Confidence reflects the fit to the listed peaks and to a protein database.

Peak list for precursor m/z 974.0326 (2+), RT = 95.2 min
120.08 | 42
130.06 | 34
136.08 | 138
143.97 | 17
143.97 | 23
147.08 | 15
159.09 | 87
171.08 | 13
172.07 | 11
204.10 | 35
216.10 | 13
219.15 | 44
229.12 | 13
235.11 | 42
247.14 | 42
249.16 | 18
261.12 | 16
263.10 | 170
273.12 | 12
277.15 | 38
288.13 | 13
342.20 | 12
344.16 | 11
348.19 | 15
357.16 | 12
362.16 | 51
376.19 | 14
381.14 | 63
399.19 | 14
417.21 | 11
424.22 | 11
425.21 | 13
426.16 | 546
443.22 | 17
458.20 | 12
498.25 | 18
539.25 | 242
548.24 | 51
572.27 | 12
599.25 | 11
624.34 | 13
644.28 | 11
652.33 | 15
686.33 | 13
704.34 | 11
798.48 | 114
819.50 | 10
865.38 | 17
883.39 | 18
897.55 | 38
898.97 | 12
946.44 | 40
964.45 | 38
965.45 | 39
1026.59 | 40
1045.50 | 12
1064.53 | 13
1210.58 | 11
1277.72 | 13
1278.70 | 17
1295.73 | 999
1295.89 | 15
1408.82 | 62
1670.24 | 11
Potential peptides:
#1 DFYLIPTAEVPVTNLVR (strong, 90%)
Modified residues: none; Elemental formula: C91H143N21O26; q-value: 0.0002; Protein match: Serine--tRNA ligase (serS, A0A2K8U678); Protein's organism: Candidatus Thiodictyon
Fragment annotation:
1295.73: y12
426.16: b3
539.25: b4
263.10: b2
136.08: Imm-Y
798.48: y7
1408.82: y13
120.08: Imm-F
235.11: a2
1026.59: y9
897.55: y8
277.15: internal YL
249.16: internal YL-CO
498.25: internal PTAEV
1278.70: y12-NH3
652.33: b5
399.19: internal PTAE
216.10: internal TN
229.12: internal EV
624.34: a5
1277.72: y12-H2O
424.22: internal FYL

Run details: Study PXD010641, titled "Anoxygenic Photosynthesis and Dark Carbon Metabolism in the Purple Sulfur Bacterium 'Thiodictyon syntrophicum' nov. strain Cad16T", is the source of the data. The biological source of the sample is Candidatus Thiodictyon syntrophicum str. Cad16. Recorded for this sample: strain: Cad16T; genome: GCA_002813775.1; material: cells from in situ dialysis bag culture; medium: autotrophic Pfennig's medium II; setting: Lake Cadagno chemocline, in situ. The proteins were cleaved with trypsin. The spectra come from Q Exactive, and fragmentation was by HCD.